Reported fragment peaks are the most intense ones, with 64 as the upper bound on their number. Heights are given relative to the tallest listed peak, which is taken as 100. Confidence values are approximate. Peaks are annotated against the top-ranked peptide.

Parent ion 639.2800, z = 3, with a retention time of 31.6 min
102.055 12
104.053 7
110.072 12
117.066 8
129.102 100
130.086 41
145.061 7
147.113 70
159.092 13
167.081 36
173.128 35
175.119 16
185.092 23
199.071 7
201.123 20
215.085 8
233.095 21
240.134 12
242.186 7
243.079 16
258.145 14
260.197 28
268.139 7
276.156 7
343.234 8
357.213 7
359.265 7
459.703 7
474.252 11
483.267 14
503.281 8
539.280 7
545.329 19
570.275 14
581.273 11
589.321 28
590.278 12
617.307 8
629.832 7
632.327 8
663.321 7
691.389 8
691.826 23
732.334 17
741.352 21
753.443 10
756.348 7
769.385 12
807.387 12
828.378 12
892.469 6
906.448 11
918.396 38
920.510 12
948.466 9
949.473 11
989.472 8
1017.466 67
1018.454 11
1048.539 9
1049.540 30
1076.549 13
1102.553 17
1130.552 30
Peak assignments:
- y1, 147.113
- y2, 276.156
- y4, 503.281
- y5, 632.327
- y6, 769.385
- y9++, 570.275
- y10++, 663.321
- y11++, 691.826
- y12++, 756.348
- y14++, 828.378
- y1-H2O, 129.102
- y1-NH3, 130.086
- y2-H2O, 258.145
- b2-H2O, 243.079
- a1, 102.055
- a2, 233.095
- Imm-M, 104.053
- Imm-H, 110.072
- Imm-W, 159.092
Likeliest peptide: EMGSEGWNQQHENLEK - firm
Modifications: none | Precursor mass error: +0.8 ppm | Share of listed intensity explained: 37% | Backbone bonds with an ion: 10 of 15 | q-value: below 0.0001 | Protein: Zinc finger MYND domain-containing protein 10 (ZMYND10, O75800) | Protein's organism: Homo sapiens | Order taken from the database: E1-M2, G3-S4, N8-Q10, N13-L14
Likely co-fragmented peptide: TVEMRDGEVIK [z=2] - b2 201.123, y2 260.197, y3 359.265, y5 545.329, b5 617.307, b6 732.334, b8 918.396, b9 1017.466, y9 1076.549, b10 1130.552

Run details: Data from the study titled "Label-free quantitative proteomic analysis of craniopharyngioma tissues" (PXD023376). Sample source (organism): Homo sapiens. The protease here was trypsin. Mass spectrometer: Q Exactive Plus. Fragmentation method: HCD.